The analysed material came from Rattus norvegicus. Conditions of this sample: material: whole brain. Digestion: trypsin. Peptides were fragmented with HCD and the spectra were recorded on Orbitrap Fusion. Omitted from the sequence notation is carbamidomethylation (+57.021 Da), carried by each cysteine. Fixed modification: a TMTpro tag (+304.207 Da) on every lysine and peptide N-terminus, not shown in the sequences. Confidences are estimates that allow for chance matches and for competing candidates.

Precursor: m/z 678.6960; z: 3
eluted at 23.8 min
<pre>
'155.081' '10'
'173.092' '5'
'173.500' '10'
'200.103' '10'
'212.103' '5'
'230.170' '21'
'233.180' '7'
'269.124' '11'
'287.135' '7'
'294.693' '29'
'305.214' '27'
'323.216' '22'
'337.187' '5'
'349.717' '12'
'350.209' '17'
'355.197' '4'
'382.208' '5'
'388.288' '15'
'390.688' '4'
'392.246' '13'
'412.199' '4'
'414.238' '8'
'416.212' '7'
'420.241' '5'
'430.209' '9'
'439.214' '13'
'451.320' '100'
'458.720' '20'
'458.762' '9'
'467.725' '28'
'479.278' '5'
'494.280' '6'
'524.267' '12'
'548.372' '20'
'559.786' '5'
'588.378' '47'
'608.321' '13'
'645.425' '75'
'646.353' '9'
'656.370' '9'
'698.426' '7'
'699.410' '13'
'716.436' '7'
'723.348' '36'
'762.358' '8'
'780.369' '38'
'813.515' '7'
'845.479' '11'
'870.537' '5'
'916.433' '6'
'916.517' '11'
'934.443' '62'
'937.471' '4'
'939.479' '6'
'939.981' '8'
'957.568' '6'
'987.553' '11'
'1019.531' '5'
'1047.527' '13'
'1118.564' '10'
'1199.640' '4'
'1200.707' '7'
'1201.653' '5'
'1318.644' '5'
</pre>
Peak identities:
- 451.320: y_1 +K
- 588.378: y_2 +H
- 294.693: y_2^2
- 716.436: y_3 +Q
- 845.479: y_4 +E
- 916.517: y_5 +A
- 458.762: y_5^2
- 987.553: y_6 +A
- 494.280: y_6^2
- 656.370: y_10^2
- 392.246: b_1 +S
- 479.278: b_2 +S
- 608.321: b_3 +E
- 723.348: b_4 +D
- 780.369: b_5 +G
- 934.443: b_7 +PG
- 1047.527: b_8 +L
- 1118.564: b_9 +A
- 1318.644: b_11 +AE
- 698.426: y_3-18
- 699.410: y_3-17
- 350.209: y_3-17^2
- 414.238: y_4-18^2
- 762.358: b_5-18
- 916.433: b_7-18
- 1019.531: a_8
- 155.081: internal GP
- 212.103: internal GPG
- 305.214: intact tag
Top hit: SSEDGPGLAAEQHK (confident)
Calculated mass: 2033.0675 Da
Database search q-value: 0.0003
Protein's organism: Rattus norvegicus
Order taken from the database: P6-G7